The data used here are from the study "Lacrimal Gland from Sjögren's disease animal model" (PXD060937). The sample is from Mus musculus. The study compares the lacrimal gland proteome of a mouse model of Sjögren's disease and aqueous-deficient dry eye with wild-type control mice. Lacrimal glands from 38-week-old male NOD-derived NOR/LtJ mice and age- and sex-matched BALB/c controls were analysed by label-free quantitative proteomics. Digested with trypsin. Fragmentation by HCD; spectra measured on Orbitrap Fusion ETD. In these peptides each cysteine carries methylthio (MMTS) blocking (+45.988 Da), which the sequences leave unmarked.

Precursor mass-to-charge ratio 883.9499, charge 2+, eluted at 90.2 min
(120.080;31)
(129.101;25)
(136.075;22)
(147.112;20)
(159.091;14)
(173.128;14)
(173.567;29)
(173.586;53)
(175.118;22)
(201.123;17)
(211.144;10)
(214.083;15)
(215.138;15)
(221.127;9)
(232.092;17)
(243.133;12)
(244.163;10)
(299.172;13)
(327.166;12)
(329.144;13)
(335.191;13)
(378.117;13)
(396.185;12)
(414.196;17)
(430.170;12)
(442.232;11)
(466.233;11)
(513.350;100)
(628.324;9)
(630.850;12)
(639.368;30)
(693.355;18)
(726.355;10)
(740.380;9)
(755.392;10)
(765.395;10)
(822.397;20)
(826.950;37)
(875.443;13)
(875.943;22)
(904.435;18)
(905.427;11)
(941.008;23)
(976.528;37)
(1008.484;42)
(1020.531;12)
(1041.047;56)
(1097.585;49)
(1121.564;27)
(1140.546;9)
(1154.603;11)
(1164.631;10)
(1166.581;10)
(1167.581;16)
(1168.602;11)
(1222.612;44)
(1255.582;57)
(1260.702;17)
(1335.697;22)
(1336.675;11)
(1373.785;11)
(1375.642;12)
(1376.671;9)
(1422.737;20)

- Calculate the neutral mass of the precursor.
  The expression (m/z − 1.00728) × 2 evaluates to 1765.885 Da.

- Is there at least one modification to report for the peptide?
  No, there is none to report.

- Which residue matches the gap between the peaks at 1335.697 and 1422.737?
  For a gap of 87.040, the match is serine (S), with residue mass 87.032.

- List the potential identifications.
  SGSLSLTLWENLMSTK, very high, 99%

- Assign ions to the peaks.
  [(129.101, "y1-H2O+"), (147.112, "y1+"), (159.091, "imm(W)"), (214.083, "b3-H2O+"), (232.092, "b3+"), (327.166, "b4-H2O+"), (335.191, "y3+"), (414.196, "b5-H2O+"), (430.170, "WEN internal"), (466.233, "y4+"), (628.324, "b7-H2O+"), (693.355, "y6+"), (822.397, "y7+"), (875.443, "precursor-NH3++"), (875.943, "precursor-NH3++ iso1"), (1008.484, "y8+"), (1121.564, "y9+"), (1222.612, "y10+"), (1335.697, "y11+"), (1422.737, "y12+")]

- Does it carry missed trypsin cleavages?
  No missed sites.

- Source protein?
  Protein LEG1 homolog (Leg1, Q8C6C9), residues 304 to 319.

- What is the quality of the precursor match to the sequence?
  With a calculated m/z of 883.9533, the error comes to -3.8 ppm.